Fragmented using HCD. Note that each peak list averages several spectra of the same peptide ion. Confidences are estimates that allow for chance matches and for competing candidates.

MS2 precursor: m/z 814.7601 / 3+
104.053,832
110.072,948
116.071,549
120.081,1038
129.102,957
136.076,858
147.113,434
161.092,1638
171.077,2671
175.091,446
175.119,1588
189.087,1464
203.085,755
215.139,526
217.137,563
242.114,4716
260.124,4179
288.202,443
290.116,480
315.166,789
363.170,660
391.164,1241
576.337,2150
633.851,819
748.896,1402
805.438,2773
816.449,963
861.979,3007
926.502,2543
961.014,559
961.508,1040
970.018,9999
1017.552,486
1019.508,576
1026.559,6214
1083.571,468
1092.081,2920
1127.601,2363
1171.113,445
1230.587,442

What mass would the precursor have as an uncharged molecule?
Using (m/z − 1.00728) × 3, the mass is 2441.258 Da.

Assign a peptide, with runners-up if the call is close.
1. TSAMLSEIITEDREHLSLIQR	0.99

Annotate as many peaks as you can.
{"M immonium": 104.053, "H immonium": 110.072, "a2": 161.092, "b2-18": 171.077, "int. AM-28": 175.091, "y1": 175.119, "b2": 189.087, "int. AM": 203.085, "int. IT": 215.139, "b3-18": 242.114, "b3": 260.124, "int. SAM": 290.116, "a4": 363.170, "b4": 391.164, "y9^2+": 576.337, "y10^2+": 633.851, "y12^2+": 748.896, "y13^2+": 805.438, "y14^2+": 861.979, "y15^2+": 926.502, "y16-18^2+": 961.014, "y16-17^2+": 961.508, "y16^2+": 970.018, "y17-18^2+": 1017.552, "y17^2+": 1026.559, "y18-17^2+": 1083.571, "y18^2+": 1092.081, "y19^2+": 1127.601, "y20^2+": 1171.113}

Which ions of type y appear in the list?
y1, y9, y10, y12, y13, y14, y15, y16, y17, y18, y19 and y20.

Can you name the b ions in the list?
b2, b3 and b4.

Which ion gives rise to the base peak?
The peak at m/z 970.018 is assigned to y16^2+, which represents the last 16 residues (SEIITEDREHLSLIQR), charge 2+.

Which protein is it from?
Glutathione-regulated potassium-efflux system protein KefC (kefC, P03819), residues 575 to 595.